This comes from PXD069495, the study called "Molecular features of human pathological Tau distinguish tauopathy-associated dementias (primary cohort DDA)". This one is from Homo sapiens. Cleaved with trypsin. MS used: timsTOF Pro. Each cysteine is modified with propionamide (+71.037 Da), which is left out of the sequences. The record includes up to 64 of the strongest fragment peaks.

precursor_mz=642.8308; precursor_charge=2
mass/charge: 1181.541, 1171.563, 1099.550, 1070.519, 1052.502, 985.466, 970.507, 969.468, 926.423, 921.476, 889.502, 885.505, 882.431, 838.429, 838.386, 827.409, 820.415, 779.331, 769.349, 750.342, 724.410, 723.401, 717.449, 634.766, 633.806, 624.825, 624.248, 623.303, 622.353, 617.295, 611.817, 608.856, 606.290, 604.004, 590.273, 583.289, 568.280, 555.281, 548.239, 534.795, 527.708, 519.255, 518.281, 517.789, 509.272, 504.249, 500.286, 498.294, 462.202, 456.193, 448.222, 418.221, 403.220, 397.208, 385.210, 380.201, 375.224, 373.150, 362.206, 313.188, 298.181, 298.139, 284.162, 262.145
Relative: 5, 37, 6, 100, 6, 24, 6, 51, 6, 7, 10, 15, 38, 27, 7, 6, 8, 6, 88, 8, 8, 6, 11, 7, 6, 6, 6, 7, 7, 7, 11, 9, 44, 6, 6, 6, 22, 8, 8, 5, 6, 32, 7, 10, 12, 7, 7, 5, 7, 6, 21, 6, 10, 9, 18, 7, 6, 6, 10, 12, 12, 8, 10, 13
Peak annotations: y2 262.145; b3-H2O 298.181; internal-AWD 373.150; a4 375.224; b4-H2O 385.210; b4 403.220; y3 448.222; b5-H2O 498.294; y4 519.255; y5 606.290; y6 769.349; y7 882.431; y8 969.468; y9-H2O 1052.502; y9 1070.519; y10 1171.563
Proposed peptide: ITTSLYSAWDK
Certainty: 99%
Alternatives: none
Molecular formula: C59H89N13O19
Error: +5.7 ppm
Explained intensity: 54%
Cleavages seen: 9 of 10
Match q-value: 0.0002
Source protein: Methanethiol oxidase (SELENBP1, Q13228)
Position in protein: 401-411
Observed mass: 1283.647 Da
Specificity: one end was not made by the enzyme
Stretches of unproven order: D10-K11